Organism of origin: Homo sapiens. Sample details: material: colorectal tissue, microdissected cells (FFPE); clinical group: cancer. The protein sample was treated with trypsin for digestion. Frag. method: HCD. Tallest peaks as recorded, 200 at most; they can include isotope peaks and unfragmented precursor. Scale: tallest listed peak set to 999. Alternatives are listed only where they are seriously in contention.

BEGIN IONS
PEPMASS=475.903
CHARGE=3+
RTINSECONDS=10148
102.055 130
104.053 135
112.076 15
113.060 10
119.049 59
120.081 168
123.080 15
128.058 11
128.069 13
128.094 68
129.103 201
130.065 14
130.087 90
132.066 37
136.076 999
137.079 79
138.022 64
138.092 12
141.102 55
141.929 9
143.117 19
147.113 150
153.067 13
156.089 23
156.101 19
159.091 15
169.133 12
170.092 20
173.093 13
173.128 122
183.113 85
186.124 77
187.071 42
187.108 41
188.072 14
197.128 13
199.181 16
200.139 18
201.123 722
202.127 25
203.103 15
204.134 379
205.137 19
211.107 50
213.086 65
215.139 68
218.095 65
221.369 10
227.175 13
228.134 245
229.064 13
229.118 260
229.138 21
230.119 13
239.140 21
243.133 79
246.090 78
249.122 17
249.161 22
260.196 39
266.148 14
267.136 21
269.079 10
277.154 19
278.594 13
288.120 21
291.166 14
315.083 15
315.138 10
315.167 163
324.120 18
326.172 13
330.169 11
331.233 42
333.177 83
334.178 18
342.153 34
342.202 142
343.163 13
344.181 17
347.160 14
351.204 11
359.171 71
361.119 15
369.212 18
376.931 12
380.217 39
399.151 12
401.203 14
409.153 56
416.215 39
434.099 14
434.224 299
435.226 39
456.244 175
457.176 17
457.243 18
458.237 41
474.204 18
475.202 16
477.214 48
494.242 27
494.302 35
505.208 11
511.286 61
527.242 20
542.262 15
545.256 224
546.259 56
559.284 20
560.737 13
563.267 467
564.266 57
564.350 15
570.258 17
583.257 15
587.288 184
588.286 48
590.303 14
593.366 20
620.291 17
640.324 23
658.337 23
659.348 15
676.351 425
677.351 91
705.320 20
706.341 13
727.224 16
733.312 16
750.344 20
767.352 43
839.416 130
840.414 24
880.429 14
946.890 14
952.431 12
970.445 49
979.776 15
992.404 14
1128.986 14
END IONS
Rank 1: DLLNMYIETEGK
Estimated confidence: 0.99
PTMs: none; Chemical formula: C62H100N14O22S; Protein match: Heat shock protein 105 kDa (HSPH1, Q92598); Species: Homo sapiens
Annotation: y1 147.113; y2 204.134; y3 333.177; y4 434.224; y5 563.267; y6 676.351; y7 839.416; b2 229.118; b3 342.202; b4 456.244; b5 587.288; b6 750.344; y1-H2O 129.103; y1-NH3 130.087; y2-H2O 186.124; y2-NH3 187.108; y3-H2O 315.167; y4-H2O 416.215; y5-H2O 545.256; y6-H2O 658.337; y6-NH3^2 330.169; b2-H2O 211.107; b5-NH3 570.258; a2 201.123; EG internal 187.071; LL-CO internal 199.181; LN-CO internal 200.139; IE-CO internal 215.139; NM-CO internal 218.095; LL internal 227.175; LN internal 228.134; IE internal 243.133; NM internal 246.090; YI-CO internal 249.161; YI internal 277.154; TEG internal 288.120; IET-H2O internal 326.172; IET internal 344.181; NMY internal 409.153; imm(E) 102.055; imm(M) 104.053; imm(Y) 136.076; imm(Y) iso1 137.079; a2 iso1 202.127; y2 iso1 205.137; LN internal iso1 229.138; b2 iso1 230.119; y3 iso1 334.178; y4 iso1 435.226; b4 iso1 457.243; y5-H2O iso1 546.259; y5 iso1 564.266; b5 iso1 588.286; y6 iso1 677.351; y7 iso1 840.414